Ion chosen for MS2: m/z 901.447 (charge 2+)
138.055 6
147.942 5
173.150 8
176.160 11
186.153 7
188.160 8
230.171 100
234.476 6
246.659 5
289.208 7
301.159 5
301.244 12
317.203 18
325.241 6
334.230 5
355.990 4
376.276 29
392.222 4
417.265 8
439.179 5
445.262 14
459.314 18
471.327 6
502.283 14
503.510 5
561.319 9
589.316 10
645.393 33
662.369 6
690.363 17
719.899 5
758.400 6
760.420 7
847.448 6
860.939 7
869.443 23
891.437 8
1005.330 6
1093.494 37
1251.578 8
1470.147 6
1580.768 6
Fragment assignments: 376.28 is y(1) | 317.20 is b(1) | 445.26 is b(2) | 502.28 is b(3) | 589.32 is b(4) | 690.36 is b(5) | 891.44 is b(7) | 1093.49 is b(9) | 459.31 is y(2)-CH4SO | 645.39 is y(3)-CH4SO | 760.42 is y(4)-CH4SO | 847.45 is y(5)-CH4SO | 289.21 is a(1) | 417.27 is a(2) | 561.32 is a(4) | 662.37 is a(5) | 869.44 is precursor-CH4SO++ | 230.17 is cleaved tag
Match: [TMT6plex]-SQGSTSNSDWM[Oxidation]K[TMT6plex]
Match confidence: 99%
Molecular formula: C69[13C]8H122N18[15N]2O27S | Calculated mass: 1800.8718 Da | Share of listed intensity explained: 71% | Bonds covered: 8 of 11 | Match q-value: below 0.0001 | From protein: Microtubule-associated protein 1B (Map1b, P14873)

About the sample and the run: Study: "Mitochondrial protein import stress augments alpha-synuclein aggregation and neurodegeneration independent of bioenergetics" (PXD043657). The sample was sourced from Mus musculus. Sample conditions: material: spinal cord, Triton X-100 insoluble fraction; extract: 0.5% Triton X-100 insoluble fraction. Digestion: trypsin. Mass spectrometer: Orbitrap Fusion Lumos.